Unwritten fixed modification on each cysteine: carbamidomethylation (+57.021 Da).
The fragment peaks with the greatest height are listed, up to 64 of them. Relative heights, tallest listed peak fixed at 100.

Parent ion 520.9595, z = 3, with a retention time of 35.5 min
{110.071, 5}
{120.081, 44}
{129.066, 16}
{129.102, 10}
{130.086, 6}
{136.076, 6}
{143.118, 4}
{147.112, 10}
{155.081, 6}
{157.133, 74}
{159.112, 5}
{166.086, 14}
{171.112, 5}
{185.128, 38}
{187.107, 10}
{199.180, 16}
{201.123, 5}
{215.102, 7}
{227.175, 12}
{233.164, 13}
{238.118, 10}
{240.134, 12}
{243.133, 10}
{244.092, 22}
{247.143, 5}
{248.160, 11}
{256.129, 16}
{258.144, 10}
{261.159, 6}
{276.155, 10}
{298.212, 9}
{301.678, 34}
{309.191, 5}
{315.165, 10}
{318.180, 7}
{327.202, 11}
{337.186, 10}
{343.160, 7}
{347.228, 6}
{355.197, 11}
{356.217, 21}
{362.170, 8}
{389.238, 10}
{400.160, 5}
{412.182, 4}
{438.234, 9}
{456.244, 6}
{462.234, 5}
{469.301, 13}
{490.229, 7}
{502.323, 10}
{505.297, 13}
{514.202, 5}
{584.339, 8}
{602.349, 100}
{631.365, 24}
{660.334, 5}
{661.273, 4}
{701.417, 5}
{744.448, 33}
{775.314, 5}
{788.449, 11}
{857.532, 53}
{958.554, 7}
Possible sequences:
1. GADVFIGLSVPGTVTK [99%]
Modifications: none
Molecular formula: C71H117N17O22
Theoretical neutral mass: 1559.8559 Da
Precursor mass error: +0.5 ppm
Backbone bonds with an ion: 13 of 15
Source protein: Malic protein NAD-binding protein (Cthe_0344, A3DCA3)
Protein positions: 253-268
Organism: Acetivibrio thermocellus
Precursor neutral mass: 1559.857 Da
Fragment assignments:
147.112 → y1
248.160 → y2
347.228 → y3
505.297 → y5
602.349 → y6
301.678 → y6++
701.417 → y7
788.449 → y8
958.554 → y10
129.066 → b2
244.092 → b3
343.160 → b4
490.229 → b5
660.334 → b7
129.102 → y1-H2O
130.086 → y1-NH3
584.339 → y6-H2O
315.165 → a4
462.234 → a5
238.118 → int(PGT-H2O)
240.134 → int(GLS-H2O)
256.129 → int(PGT)
258.144 → int(GLS)
318.180 → int(FIG)
355.197 → int(VPGT)
362.170 → int(DVF)
456.244 → int(PGTVT)
120.081 → Imm-F
Likely interfering peptide: AILLELIEK/2 at m/z 521.33, with b2 185.128, y2 276.155, b3 298.212, y3 389.238, y4 502.323, y5 631.365, y6 744.448, y7 857.532

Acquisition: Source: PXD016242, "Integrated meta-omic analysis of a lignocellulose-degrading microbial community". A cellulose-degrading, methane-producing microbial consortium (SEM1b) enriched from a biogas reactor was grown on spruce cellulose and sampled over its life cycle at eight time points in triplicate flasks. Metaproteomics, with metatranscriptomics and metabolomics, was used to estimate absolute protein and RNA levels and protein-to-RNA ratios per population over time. Experimental condition: organism: SEM1b microbial consortium (Ruminiclostridium thermocellum, Coprothermobacter proteolyticus, Methanothermobacter thermautotrophicus and others); material: cells from culture; medium: spruce cellulose medium; time: 18 h. Peptides were generated by digestion with trypsin. How were the spectra acquired? On Q Exactive, using HCD.